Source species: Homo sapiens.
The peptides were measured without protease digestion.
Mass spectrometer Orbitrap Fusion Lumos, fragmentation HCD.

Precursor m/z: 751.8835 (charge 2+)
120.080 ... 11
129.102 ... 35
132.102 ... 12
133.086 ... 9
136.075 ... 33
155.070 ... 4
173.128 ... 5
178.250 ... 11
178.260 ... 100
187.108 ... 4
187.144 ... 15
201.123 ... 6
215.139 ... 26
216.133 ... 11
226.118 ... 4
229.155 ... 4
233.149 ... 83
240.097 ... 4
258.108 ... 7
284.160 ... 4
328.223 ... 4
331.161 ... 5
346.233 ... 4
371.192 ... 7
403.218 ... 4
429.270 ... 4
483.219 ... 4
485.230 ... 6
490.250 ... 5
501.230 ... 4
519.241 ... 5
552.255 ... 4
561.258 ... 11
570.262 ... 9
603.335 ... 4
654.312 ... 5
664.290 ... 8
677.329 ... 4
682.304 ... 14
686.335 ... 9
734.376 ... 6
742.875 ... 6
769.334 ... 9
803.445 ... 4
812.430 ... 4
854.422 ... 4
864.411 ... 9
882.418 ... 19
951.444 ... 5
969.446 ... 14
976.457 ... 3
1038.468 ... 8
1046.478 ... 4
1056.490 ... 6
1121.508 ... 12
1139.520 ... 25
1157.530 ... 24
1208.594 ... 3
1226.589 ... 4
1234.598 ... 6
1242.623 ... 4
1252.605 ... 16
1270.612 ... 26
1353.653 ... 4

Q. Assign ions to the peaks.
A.
132.102 → y1
233.149 → y2
346.233 → y3
216.133 → b2
331.161 → b3
519.241 → b5
682.304 → b6
769.334 → b7
882.418 → b8
969.446 → b9
485.230 → b9++
1056.490 → b10
1157.530 → b11
1270.612 → b12
686.335 → b13++
215.139 → y2-H2O
328.223 → y3-H2O
429.270 → y4-H2O
603.335 → y6-H2O
803.445 → y8-H2O
501.230 → b5-H2O
664.290 → b6-H2O
864.411 → b8-H2O
951.444 → b9-H2O
1038.468 → b10-H2O
1139.520 → b11-H2O
570.262 → b11-H2O++
1252.605 → b12-H2O
1353.653 → b13-H2O
677.329 → b13-H2O++
654.312 → a6
854.422 → a8
1242.623 → a12
742.875 → precursor-H2O++
173.128 → internal-SL-CO
201.123 → internal-SL
403.218 → internal-STLT
136.075 → immonium Y

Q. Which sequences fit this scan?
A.
#1 SKDSTYSLSSTLTL (0.99)

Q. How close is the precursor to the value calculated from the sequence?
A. By calculation the m/z is 751.8829, which means an error of +0.9 ppm.

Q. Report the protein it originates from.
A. Immunoglobulin kappa constant (IGKC, P01834), residues 61 to 74 (other genes whose proteins hold it: 1).